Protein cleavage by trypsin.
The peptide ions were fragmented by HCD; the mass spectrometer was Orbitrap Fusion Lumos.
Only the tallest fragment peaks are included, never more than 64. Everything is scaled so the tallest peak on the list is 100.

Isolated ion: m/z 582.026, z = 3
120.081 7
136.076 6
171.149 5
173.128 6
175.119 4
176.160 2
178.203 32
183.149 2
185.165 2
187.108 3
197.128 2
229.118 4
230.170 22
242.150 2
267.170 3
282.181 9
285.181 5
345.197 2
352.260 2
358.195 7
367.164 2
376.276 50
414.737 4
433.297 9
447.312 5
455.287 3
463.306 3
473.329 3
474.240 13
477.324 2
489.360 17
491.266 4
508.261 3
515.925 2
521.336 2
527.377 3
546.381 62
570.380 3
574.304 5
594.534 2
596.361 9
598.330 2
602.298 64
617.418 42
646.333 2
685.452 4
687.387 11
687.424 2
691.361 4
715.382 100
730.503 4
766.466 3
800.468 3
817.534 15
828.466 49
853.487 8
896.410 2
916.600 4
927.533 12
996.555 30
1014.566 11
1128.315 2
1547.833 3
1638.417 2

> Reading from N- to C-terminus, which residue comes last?
That is lysine (K).

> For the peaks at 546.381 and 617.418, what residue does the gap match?
The gap is 71.037, which matches alanine (A), residue mass 71.037.

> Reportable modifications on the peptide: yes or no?
Yes. Modification(s): a TMT 6/10/11-plex tag on the N-terminus and a TMT 6/10/11-plex tag on K12.

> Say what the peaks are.
  376.28 y1
  489.36 y2
  546.38 y3
  617.42 y4
  730.50 y5
  817.53 y6
  916.60 y7
  474.24 b2
  602.30 b3
  715.38 b4
  828.47 b5
  927.53 b6
  1014.57 b7
  996.56 b7-H2O
  574.30 a3
  687.39 a4
  800.47 a5
  187.11 VS internal
  242.15 QI internal
  230.17 tag ion

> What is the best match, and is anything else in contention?
(tmt)-EDQILVSLAGLK(tmt)
Confidence in the match: 0.98

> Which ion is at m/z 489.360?
You are looking at y2 at m/z 489.360, which corresponds to the last 2 residues (LK), charge 1+.

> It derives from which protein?
TBC1 domain family member 5 (Tbc1d5, Q80XQ2), residues 656 to 667.

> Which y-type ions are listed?
y1, y2, y3, y4, y5, y6 and y7.

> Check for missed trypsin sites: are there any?
No missed cleavages.